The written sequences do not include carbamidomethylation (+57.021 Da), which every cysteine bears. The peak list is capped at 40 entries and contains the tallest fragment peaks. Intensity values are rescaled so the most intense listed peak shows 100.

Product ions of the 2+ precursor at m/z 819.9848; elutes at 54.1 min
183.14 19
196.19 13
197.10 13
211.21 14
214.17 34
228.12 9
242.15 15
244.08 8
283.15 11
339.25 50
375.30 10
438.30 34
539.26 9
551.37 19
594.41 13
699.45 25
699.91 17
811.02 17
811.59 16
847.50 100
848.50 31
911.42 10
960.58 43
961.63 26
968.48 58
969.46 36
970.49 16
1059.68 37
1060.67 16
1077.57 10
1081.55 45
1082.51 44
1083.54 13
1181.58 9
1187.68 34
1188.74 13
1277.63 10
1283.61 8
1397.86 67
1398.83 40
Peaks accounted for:
a2	214.17
b2	242.15
b3	339.25
y3	375.30
y10^2	594.41
y12^2	699.45
prec-H2O^2	811.02
y7	847.50
y7 13C	848.50
y8	960.58
y8 13C	961.63
y9	1059.68
y9 13C	1060.67
y10	1187.68
y10 13C	1188.74
y12	1397.86
y12 13C	1398.83
Sequence: QIPIQVLPLFDSIR
Match confidence: very high
Mods: none | Molecular formula: C77H127N19O20 | Mass error: +2.8 ppm | Backbone bonds with an ion: 7 of 13 | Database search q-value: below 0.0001 | Protein match: Uncharacterized protein (Nmar_0104, A9A143) | Location: 19-32 | Observed mass: 1637.955 Da

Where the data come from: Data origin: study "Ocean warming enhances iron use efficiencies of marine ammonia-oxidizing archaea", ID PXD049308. In terms of species, the sample is from Nitrosopumilus maritimus SCM1. The sample: strain: SCM1; material: whole cells; medium: trace metal clean medium with 1 mM ammonia. Cleavage enzyme: trypsin. Instrument of acquisition: Orbitrap Fusion. The fragment scans are low resolution (about ±0.5 m/z).